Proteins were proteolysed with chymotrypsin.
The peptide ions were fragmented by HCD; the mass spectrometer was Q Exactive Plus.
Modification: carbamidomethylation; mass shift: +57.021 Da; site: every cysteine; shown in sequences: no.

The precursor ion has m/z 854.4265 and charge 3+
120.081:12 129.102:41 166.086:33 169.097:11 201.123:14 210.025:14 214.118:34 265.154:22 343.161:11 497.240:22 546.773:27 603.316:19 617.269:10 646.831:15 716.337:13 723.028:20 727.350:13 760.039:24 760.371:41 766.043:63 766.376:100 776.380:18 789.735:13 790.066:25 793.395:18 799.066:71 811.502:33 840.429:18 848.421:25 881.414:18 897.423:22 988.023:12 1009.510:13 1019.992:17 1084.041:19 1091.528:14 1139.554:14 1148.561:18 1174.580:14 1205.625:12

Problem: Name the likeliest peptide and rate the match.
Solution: VNEEDHLRVISMEKGGNMKEVF (prob. 0.90)

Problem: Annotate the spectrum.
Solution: immonium F 120.081; y1+ 166.086; b2+ 214.118; y2+ 265.154; b3+ 343.161; b8++ 497.240; b9++ 546.773; b10++ 603.316; b11++ 646.831; y14-NH3++ 776.380; p-H2O+++ 848.421; y8+ 881.414; y9+ 1009.510; y20++ 1174.580; b10+ 1205.625